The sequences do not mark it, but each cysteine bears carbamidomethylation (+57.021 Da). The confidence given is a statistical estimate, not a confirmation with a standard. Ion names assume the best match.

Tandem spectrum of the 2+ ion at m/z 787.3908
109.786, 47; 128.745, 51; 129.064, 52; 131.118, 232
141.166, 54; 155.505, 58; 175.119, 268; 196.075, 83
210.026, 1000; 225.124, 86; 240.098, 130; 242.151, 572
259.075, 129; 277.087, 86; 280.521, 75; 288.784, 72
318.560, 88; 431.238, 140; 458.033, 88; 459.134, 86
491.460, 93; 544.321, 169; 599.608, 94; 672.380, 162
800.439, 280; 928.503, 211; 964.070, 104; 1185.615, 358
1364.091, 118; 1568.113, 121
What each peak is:
| m/z | ion |
|---|---|
| 175.119 | y1 +R |
| 431.238 | y3 +QQ |
| 544.321 | y4 +L |
| 672.380 | y5 +Q |
| 800.439 | y6 +Q |
| 928.503 | y7 +Q |
| 1185.615 | y9 +EQ |
| 242.151 | b2 +LQ |
| 225.124 | b2-NH3 |
| 259.075 | int M[Oxidation]E-H2O |
| 277.087 | int M[Oxidation]E |
Assignment: LQM[Oxidation]EQQQQLQQR (confidence 99%)
Calculated mass: 1572.7678 Da; Matched intensity: 48%; Cleavages seen: 8 of 11; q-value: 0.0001; Protein's organism: Mus musculus; Observed mass: 1572.767 Da

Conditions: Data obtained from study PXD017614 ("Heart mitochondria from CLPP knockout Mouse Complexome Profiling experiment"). The sample was obtained from Mus musculus. Sample details: material: heart mitochondria; extract: digitonin, BN-PAGE gel slices. Peptides were generated by digestion with trypsin. The data come from Q Exactive. These are deconvoluted peaks, so an ion of higher charge, the precursor included, can appear at its 1+ m/z.